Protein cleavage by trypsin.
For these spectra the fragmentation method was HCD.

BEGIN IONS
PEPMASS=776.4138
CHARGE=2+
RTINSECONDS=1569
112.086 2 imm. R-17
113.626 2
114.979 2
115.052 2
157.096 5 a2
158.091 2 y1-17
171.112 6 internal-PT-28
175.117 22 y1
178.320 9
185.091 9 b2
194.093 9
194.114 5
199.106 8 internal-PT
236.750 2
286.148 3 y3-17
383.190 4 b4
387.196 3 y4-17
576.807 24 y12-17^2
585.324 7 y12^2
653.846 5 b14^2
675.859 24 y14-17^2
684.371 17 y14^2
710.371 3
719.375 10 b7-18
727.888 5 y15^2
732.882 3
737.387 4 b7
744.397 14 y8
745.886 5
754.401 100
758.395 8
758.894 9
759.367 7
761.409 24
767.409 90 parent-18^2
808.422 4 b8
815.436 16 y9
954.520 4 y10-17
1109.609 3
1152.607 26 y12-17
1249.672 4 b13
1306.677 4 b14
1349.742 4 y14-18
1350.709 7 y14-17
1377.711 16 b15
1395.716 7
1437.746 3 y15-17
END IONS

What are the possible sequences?
1. PSPTPTRAPTAATGAR (firm, 99%)